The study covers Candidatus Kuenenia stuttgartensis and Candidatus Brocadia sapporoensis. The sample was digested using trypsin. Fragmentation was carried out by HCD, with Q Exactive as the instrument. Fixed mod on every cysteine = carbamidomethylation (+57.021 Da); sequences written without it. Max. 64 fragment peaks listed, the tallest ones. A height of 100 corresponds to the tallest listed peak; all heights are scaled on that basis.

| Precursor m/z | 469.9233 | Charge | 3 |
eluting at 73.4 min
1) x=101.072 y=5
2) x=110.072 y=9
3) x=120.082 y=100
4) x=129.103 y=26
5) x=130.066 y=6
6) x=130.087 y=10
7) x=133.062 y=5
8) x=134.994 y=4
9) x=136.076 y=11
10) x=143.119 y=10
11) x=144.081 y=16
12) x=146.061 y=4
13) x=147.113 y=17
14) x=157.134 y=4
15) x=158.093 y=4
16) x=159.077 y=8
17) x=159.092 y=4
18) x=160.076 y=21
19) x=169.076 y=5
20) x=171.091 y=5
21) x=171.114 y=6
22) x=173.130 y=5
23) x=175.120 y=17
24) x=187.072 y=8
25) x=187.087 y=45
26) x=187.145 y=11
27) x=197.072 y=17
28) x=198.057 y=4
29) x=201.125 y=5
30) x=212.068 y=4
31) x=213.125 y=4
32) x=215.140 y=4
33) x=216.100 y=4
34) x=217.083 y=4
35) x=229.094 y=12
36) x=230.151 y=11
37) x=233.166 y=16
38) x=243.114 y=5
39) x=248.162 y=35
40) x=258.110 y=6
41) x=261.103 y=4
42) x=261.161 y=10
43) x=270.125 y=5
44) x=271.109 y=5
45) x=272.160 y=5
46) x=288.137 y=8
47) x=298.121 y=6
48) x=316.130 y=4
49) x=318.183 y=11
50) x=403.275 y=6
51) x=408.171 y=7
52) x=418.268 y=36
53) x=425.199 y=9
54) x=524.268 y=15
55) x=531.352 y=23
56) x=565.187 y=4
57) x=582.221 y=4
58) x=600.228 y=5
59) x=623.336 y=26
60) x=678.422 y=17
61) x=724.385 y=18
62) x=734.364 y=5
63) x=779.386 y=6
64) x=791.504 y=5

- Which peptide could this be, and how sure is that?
  NNTDTALFLGITK 0.99

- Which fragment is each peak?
  imm(F) (120.082), y1-H2O (129.103), y1-NH3 (130.087), y1 (147.113), y4-NH3 2+ (201.125), b2-NH3 (212.068), b2 (229.094), y2-H2O (230.151), y2 (248.162), int. GIT (272.160), int. FLG (318.183), y4 (418.268), y5 (531.352), b6-NH3 (600.228), y6 (678.422), y7 (791.504)

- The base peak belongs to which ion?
  Assignment for m/z 120.082: imm(F), i.e. the immonium ion of phenylalanine.

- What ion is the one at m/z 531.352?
  mz=531.352; ion=y5; description=the last 5 residues (LGITK), charge 1+